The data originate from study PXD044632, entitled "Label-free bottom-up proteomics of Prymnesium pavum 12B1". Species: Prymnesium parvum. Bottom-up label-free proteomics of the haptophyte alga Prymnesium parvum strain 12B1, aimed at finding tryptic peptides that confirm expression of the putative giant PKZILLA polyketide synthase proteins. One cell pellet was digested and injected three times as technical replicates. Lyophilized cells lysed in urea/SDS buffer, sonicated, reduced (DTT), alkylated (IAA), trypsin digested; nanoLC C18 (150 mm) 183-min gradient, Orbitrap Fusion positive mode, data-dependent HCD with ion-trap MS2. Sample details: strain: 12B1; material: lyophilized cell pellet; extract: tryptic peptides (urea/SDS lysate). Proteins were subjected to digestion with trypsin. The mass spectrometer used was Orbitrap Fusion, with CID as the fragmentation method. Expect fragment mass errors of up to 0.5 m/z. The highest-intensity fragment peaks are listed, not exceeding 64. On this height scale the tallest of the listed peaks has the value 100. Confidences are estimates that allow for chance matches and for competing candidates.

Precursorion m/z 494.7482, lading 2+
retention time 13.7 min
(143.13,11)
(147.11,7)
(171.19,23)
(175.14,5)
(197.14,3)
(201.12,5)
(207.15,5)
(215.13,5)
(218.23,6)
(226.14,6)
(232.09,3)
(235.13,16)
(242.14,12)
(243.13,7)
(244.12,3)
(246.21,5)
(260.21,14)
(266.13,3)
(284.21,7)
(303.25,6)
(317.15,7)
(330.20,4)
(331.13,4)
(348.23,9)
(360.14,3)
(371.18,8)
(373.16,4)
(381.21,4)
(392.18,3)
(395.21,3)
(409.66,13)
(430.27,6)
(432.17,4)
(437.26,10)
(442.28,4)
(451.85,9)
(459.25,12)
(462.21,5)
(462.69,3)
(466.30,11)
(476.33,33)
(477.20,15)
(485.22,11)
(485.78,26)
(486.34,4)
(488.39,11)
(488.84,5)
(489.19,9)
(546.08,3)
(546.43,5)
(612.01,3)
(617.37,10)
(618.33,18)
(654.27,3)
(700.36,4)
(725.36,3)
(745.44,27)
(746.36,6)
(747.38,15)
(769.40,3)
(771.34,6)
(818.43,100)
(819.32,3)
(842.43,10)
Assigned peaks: 147.11 = y1, 218.23 = y2, 618.33 = y6, 747.38 = y7, 818.43 = y8, 409.66 = y8++, 459.25 = y9++, 171.19 = b2, 242.14 = b3, 371.18 = b4, 700.36 = b7, 771.34 = b8, 842.43 = b9, 201.12 = y2-NH3, 143.13 = a2, 485.78 = parent-H2O++, 819.32 = y8 13C
Potential peptides:
1. AVAEEEAAAK | very high, 99%
Modified residues: none | Theoretical neutral mass: 987.4873 Da | Precursor error: -5.5 ppm | Explained intensity: 46% | Cleavages seen: 7 of 9 | Source protein: Uncharacterized protein (AB1Y20_013909, A0AB34IEI7) | Protein's organism: Prymnesium parvum | Measured neutral mass: 987.482 Da